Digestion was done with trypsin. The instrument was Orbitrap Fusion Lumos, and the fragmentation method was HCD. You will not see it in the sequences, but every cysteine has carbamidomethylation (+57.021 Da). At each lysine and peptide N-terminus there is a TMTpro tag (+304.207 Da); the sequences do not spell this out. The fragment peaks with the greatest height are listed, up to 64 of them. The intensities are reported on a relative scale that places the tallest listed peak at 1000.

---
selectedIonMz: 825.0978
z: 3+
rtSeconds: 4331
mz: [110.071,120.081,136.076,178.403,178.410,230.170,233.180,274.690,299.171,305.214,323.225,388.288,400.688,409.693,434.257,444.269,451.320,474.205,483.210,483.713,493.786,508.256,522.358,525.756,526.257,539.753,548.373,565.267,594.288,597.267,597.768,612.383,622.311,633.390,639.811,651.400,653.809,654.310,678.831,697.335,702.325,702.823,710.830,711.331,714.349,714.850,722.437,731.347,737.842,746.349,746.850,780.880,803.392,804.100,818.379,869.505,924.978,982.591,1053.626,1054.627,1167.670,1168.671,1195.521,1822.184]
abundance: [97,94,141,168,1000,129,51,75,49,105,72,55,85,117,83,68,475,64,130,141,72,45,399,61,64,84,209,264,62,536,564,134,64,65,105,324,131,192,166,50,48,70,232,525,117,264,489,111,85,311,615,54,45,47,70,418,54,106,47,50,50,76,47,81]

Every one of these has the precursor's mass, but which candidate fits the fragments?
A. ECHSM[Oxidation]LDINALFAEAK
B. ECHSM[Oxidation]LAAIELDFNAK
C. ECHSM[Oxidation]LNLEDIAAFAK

(A)

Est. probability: 0.99
Peak assignments: y1 at 451.320, y2 at 522.358, y3 at 651.400, y4 at 722.437, y5 at 869.505, y6 at 982.591, y7 at 1053.626, y8 at 1167.670, b1 at 434.257, b2 at 594.288, b3 at 731.347, b4 at 818.379, b4++ at 409.693, b5++ at 483.210, b6++ at 539.753, b7++ at 597.267, b8++ at 653.809, b9++ at 710.830, b10++ at 746.349, y3-H2O at 633.390, b4-H2O++ at 400.688, b5-H2O++ at 474.205, b10-NH3++ at 737.842, int INA at 299.171, Imm-H at 110.071, Imm-F at 120.081, whole tag at 305.214, b5++ iso1 at 483.713, b7++ iso1 at 597.768, b8++ iso1 at 654.310, y7 iso1 at 1054.627